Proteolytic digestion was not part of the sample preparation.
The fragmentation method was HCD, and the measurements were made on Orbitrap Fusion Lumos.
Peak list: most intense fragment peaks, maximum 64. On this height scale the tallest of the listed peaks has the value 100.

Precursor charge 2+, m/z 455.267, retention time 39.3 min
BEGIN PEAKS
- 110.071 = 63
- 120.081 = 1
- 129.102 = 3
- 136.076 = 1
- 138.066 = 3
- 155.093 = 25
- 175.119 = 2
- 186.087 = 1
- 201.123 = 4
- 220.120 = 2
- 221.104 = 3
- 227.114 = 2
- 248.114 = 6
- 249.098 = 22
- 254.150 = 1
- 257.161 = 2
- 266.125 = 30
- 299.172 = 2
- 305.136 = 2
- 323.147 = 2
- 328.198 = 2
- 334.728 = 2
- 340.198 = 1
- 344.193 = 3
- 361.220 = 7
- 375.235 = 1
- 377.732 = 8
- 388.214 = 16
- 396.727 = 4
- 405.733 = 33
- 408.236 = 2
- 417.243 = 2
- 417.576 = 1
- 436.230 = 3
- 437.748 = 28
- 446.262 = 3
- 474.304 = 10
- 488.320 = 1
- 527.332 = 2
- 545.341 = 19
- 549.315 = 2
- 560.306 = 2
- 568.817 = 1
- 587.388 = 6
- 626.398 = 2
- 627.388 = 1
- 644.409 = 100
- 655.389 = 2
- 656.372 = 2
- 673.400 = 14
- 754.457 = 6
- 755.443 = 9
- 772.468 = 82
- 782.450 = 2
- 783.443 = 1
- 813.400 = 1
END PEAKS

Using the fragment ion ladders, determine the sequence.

The precursor sits at m/z 455.267 with charge 2+, so the neutral mass is 908.519 Da.

y-ion series, C-terminus onward, starting at 19.018 (water plus a proton):
y 361.220: +342.202 = an unread stretch
y 474.304: +113.084 = L/I
y 587.388: +113.084 = L/I
y 644.409: +57.021 = G
y 772.468: +128.059 = Q
Subtracting the last y ion from MH+: 137.06 = H

b-ion series, N-terminus onward, starting at 1.007 (a proton):
b2 266.125: +265.118 = maybe H + Q; order not shown
b3 323.147: +57.022 = G
b4 436.230: +113.083 = L/I
b5 549.315: +113.085 = L/I
Step from the final b ion to the whole peptide (MH+ - H2O): 342.20 = an unread stretch

Partial sequence: HQGLL<342.202>. L stands for leucine or isoleucine, which have the same mass.

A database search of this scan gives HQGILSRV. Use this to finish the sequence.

Gap 342.202 -> SRV (342.202)
Its calculated mass is 908.519 Da, and the precursor gives 908.519.

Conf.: 99%
Identified fragments:
y6	644.41
y7	772.47
imm(H)	110.07
b2	266.13
b2-NH3	249.10
b7-NH3 2+	388.21
y4	474.30
y7-NH3	755.44
y7-H2O 2+	377.73
y3	361.22
y5	587.39
b2-H2O	248.11
y7-H2O	754.46
b7 2+	396.73
int. LS	201.12
p-H2O 2+	446.26
b4	436.23
y3-NH3	344.19
y2-NH3	257.16
int. QGI	299.17
b5	549.32
a4	408.24
b3-H2O	305.14
b3	323.15
y6-H2O	626.40
y6-NH3	627.39
int. QG	186.09